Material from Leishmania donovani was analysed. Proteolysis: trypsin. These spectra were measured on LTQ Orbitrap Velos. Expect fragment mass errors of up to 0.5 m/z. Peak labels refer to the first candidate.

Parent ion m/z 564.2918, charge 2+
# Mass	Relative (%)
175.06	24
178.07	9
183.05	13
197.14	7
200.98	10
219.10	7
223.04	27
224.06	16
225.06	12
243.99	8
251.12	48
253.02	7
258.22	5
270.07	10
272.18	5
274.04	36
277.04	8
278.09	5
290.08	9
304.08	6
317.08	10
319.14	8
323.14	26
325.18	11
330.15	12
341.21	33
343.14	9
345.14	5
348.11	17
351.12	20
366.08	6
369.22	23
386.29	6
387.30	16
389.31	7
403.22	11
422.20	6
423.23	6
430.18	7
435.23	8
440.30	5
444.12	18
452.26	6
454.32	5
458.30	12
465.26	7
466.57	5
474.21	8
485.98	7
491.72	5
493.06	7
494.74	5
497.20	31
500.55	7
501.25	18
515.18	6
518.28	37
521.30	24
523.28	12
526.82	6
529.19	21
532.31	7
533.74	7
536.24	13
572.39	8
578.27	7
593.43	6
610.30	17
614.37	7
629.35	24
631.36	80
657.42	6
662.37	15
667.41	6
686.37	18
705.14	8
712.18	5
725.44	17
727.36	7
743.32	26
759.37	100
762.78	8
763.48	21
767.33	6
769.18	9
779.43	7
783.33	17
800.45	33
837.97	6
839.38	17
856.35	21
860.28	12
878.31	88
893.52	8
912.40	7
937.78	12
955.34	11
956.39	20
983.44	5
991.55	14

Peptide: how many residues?
11 residues long.

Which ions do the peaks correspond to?
- 403.22: y(4)
- 518.28: y(5) +D
- 631.36: y(6) +L
- 759.37: y(7) +Q
- 270.07: b(3) +DGP
- 369.22: b(4) +V
- 497.20: b(5) +Q
- 610.30: b(6) +L
- 725.44: b(7) +D
- 839.38: b(8) +N
- 272.18: y(3)-NH3
- 386.29: y(4)-NH3
- 501.25: y(5)-NH3
- 614.37: y(6)-NH3
- 351.12: b(4)-H2O
- 341.21: a(4)

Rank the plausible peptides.
DGPVQLDNAAK
Confidence in the match: confident, 99%